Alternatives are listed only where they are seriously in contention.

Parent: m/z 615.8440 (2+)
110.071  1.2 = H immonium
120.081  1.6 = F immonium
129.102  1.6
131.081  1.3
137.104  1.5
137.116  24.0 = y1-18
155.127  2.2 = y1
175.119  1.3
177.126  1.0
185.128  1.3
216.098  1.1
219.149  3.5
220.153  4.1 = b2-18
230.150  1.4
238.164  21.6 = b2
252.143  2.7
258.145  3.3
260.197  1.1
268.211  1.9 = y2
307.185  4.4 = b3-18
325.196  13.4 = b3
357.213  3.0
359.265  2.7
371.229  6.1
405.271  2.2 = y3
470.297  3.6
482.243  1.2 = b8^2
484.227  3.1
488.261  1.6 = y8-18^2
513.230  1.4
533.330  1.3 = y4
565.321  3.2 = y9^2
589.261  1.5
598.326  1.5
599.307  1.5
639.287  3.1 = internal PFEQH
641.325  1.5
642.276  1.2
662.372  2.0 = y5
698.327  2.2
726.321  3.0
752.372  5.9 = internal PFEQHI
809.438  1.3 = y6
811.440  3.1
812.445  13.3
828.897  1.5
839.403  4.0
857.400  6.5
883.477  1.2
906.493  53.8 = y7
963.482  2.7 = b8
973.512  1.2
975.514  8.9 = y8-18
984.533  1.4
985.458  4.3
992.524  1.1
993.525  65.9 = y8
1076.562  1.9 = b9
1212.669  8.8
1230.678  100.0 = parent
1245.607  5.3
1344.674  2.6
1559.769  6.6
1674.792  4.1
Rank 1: TK[Label:13C(6)15N(2)]SPFEQHIK[Label:13C(6)15N(2)]
ID confidence: confident, 99%
Other candidates: none close
PTMs: a heavy SILAC label on K2 and a heavy SILAC label on K10
Elemental formula: C43[13C]12H87N11[15N]4O16
Calculated mass: 1229.6739 Da
Precursor error: -0.4 ppm
Matched intensity: 74%
Backbone bonds with an ion: 9 of 9
Taxon: Homo sapiens
Neutral mass: 1229.673 Da
Residues the ladder does not order: none

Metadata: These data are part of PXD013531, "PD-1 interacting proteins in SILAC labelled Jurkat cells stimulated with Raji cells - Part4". The material is from Homo sapiens. Enzyme: trypsin. Mass spectrometer: Orbitrap Fusion Lumos. Multiply charged fragments may be listed at their singly charged m/z, since the data were charge-deconvoluted.